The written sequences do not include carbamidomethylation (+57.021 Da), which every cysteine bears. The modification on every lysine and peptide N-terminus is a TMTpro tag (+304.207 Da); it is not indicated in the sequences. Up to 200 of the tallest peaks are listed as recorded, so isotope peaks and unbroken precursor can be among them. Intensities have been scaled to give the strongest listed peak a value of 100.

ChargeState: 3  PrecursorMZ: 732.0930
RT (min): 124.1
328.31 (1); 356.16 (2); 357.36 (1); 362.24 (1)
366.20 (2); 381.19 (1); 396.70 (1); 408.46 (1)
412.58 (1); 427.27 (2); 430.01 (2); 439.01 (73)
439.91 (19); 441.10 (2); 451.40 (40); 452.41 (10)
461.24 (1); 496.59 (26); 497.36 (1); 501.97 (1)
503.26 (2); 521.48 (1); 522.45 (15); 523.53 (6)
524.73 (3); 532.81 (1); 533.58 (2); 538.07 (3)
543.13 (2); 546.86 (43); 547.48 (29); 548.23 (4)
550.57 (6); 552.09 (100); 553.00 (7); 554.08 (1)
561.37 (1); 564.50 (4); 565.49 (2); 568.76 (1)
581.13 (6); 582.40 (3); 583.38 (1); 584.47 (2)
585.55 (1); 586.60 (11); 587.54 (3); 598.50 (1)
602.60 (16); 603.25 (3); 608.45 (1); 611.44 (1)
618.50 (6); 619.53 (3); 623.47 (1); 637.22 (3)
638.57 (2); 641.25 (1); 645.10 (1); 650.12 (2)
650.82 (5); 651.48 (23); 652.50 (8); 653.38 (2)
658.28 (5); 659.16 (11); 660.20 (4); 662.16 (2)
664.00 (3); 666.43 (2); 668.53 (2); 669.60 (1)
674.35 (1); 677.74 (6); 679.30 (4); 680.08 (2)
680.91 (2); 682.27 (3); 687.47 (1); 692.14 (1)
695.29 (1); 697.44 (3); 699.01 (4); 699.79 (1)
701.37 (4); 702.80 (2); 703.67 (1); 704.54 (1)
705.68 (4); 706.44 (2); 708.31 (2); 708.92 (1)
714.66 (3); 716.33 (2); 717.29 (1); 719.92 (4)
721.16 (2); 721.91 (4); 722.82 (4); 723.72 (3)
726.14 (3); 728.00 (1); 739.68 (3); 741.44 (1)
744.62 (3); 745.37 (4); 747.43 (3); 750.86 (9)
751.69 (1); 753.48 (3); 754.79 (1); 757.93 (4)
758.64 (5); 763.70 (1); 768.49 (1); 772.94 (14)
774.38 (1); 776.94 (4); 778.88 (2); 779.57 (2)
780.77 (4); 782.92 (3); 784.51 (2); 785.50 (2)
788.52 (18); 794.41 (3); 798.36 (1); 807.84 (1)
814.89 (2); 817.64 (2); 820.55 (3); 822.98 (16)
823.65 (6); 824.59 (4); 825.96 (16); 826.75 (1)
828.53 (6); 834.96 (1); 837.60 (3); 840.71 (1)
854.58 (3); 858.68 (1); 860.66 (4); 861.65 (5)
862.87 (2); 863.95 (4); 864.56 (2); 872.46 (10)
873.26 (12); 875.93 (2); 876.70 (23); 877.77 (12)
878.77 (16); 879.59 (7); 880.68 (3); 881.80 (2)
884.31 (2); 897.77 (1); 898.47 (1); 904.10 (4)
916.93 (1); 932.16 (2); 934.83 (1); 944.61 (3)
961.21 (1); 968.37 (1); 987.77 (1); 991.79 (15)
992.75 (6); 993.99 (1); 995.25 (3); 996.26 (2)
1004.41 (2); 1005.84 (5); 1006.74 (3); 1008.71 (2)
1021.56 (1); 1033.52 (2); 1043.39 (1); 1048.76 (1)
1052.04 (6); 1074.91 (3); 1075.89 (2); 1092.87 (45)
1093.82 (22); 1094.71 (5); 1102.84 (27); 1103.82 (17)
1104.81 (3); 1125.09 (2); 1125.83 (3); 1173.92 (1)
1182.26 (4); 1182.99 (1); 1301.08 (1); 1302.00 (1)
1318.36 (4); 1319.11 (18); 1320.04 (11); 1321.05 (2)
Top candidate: ELALFLTPEPGAEAK (prob. 99%)
Mods: only the fixed ones
Elemental formula: C89[13C]14H166N18[15N]4O29
Theoretical neutral mass: 2193.2542 Da
Precursor mass error: +1.3 ppm
Cleavages seen: 10 of 14
Protein's organism: Homo sapiens
Precursor neutral mass: 2193.257 Da
Residues whose order the peaks leave open: E1-L2, L4-F5, P10-A12
Ions assigned: y1 +K = 451.40 | y2 +A = 522.45 | y3 +E = 651.48 | y6 +PGA = 876.70 | y6^2 = 439.01 | y7 +E = 1005.84 | y8 +P = 1102.84 | y8^2 = 552.09 | y9^2 +T = 602.60 | y10^2 +L = 659.16 | b2 +EL = 547.48 | b3 +A = 618.50 | b5 +LF = 878.77 | b6 +L = 991.79 | b6^2 = 496.59 | b7 +T = 1092.87 | b7^2 = 546.86 | b9 +PE = 1319.11 | b12^2 +PGA = 772.94 | b8-H2O^2 = 586.60 | y14-H2O^2 or b14^2 = 872.46 | y1 13C = 452.41 | y2 13C = 523.53 | y3 13C = 652.50 | y6 13C = 877.77 | b5 13C = 879.59 | b6 13C = 992.75 | y7 13C = 1006.74 | b7 13C = 1093.82 | y8 13C = 1103.82 | b9 13C = 1320.04

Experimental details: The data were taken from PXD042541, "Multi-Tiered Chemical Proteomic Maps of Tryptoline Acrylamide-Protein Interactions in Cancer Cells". This one is from Homo sapiens. Experimental condition: strain: Ramos; material: cells. Cleaved with trypsin. Fragmentation was carried out by CID. MS2 resolution: low (0.5 m/z tolerance).